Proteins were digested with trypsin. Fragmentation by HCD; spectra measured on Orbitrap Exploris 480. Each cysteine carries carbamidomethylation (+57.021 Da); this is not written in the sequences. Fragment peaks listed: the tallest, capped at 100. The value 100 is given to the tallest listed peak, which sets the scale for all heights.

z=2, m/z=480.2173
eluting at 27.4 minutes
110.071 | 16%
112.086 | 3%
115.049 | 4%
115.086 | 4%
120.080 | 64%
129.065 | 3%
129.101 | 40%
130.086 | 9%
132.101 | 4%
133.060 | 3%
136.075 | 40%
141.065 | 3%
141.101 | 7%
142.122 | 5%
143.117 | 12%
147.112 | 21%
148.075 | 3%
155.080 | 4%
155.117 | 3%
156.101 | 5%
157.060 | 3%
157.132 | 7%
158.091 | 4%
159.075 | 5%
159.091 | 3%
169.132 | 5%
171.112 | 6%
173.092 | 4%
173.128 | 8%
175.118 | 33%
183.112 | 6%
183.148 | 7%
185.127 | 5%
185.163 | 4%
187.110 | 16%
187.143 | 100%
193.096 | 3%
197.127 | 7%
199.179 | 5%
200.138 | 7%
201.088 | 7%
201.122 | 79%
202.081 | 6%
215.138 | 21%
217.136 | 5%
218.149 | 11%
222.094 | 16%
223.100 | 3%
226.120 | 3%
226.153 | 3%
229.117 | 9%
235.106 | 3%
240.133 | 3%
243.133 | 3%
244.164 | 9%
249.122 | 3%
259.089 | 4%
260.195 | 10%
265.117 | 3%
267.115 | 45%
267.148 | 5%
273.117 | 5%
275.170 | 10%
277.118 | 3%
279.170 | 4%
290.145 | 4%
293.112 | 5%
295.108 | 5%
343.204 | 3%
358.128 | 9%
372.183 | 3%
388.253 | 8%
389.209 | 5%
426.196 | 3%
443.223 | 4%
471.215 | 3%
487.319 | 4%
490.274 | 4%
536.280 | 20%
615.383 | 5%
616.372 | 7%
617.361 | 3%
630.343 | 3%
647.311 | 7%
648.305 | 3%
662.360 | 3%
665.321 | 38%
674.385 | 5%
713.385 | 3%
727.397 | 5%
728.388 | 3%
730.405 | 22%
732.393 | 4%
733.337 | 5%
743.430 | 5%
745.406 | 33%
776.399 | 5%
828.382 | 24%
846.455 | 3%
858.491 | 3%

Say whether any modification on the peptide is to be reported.
The answer is no.

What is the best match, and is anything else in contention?
  MYEFVDR - 0.99

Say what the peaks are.
immonium R-NH3 112.086
immonium F 120.080
immonium Y 136.075
y1-NH3+ 158.091
y1+ 175.118
a2+ 267.115
y2-NH3+ 273.117
y2+ 290.145
b2+ 295.108
y3-NH3+ 372.183
y3+ 389.209
parent-H2O++ 471.215
y4+ 536.280
y5-H2O+ 647.311
y5+ 665.321
y6+ 828.382

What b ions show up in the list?
b2.

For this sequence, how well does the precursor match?
The error is -1.9 ppm relative to the theoretical m/z of 480.2182.

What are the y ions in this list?
y1, y2, y3, y4, y5 and y6.

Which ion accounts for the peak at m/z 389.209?
At m/z 389.209 the ion is y3+, which denotes the last 3 residues (VDR), charge 1+.